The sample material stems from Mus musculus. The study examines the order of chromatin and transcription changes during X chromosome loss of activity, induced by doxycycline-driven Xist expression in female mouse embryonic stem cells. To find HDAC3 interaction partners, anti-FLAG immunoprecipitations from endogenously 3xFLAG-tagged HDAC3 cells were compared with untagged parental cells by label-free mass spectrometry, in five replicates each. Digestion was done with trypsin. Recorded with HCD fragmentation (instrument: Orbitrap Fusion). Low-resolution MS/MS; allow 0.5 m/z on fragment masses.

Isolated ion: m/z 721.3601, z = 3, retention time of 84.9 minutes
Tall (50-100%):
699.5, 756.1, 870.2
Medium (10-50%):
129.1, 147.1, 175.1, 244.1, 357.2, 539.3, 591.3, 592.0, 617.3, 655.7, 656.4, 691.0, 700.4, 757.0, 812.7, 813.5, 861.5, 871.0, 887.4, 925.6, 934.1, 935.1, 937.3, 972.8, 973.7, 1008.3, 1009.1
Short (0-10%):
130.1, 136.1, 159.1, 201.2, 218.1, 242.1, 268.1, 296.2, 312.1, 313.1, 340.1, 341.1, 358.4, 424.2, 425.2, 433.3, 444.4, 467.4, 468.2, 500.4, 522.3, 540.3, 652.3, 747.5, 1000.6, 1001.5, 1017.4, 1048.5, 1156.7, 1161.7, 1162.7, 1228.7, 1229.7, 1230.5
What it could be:
1. (-17.03)-QALQDLLSEYMGNAGRKER - 0.99
PTMs: cyclisation to pyroglutamate on the N-terminus | Molecular formula: C91H148N28O31S | Monoisotopic mass: 2161.0586 Da | Mass error: -0.1 ppm | Intensity explained: 55% | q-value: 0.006 | Species: Mus musculus
Annotation:
m/z 175.1: y1 +R
m/z 887.4: y8
m/z 444.4: y8(2+)
m/z 591.3: y10(2+) +YM
m/z 655.7: y11(2+) +E
m/z 699.5: y12(2+) +S
m/z 756.1: y13(2+) +L
m/z 812.7: y14(2+) +L
m/z 870.2: y15(2+) +D
m/z 934.1: y16(2+) +Q
m/z 296.2: b3 +(-17.03)-QAL
m/z 424.2: b4 +Q
m/z 539.3: b5 +D
m/z 652.3: b6 +L
m/z 1000.6: y9-18
m/z 1001.5: y9-17
m/z 522.3: b5-17
m/z 268.1: a3
m/z 747.5: b7-18 or y13-17(2+)
m/z 136.1: immonium Y
m/z 540.3: b5 isotope